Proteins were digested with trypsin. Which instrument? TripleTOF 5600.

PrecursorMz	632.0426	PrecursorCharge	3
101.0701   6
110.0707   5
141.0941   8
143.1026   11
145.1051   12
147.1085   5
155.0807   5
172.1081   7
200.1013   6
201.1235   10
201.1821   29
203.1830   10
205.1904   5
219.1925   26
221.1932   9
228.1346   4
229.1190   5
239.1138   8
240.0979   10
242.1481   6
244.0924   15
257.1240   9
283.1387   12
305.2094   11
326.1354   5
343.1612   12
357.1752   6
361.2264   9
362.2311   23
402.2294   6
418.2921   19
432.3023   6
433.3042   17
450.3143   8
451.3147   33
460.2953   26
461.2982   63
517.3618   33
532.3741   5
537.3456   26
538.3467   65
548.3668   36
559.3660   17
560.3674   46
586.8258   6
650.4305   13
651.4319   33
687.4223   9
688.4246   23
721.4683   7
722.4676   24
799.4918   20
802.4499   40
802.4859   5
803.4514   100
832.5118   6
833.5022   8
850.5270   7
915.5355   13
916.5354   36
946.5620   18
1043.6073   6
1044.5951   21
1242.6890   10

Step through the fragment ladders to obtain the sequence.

The neutral mass of the precursor (m/z 632.0426, 3+) is 1893.106 Da.

Start at 19.018 (water plus a proton) and follow the y series from the C-terminus:
y1 451.3147: +432.2969 = K(+304.21)
y2 538.3467: +87.0320 = S
y3 651.4319: +113.0852 = L/I
y4 722.4676: +71.0357 = A
y5 850.5270: +128.0594 = Q
Mass difference, last y ion to MH+: 1043.59 = an unresolved gap

b-ion ladder, read starting at the N-terminus, from a single proton (1.007):
b1 362.2311: +361.2238 = G with the terminal +304.21
b2 461.2982: +99.0671 = V
b3 560.3674: +99.0692 = V
b4 688.4246: +128.0572 = Q
b5 803.4514: +115.0268 = D
b6 916.5354: +113.0840 = L/I
b7 1044.5951: +128.0597 = Q

Spectrum assigned to (+304.21)-GVVQDLQQAISK(+304.21) (calc. 1893.114 Da). The masses do not tell L from I, so that choice is not read from the ladders.

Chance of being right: 99%
Fragment assignments: 451.31 (y1); 538.35 (y2); 651.43 (y3); 722.47 (y4); 850.53 (y5); 362.23 (b1); 461.30 (b2); 560.37 (b3); 688.42 (b4); 803.45 (b5); 916.54 (b6); 1044.60 (b7); 832.51 (y5-H2O); 833.50 (y5-NH3); 433.30 (a2); 532.37 (a3); 172.11 (internal QA-CO); 200.10 (internal QA); 201.12 (internal IS); 228.13 (internal VQ); 229.12 (internal DL); 242.15 (internal LQ); 244.09 (internal QD); 257.12 (internal QQ); 343.16 (internal VQD); 357.18 (internal QDL); 101.07 (imm(Q)); 305.21 (whole tag)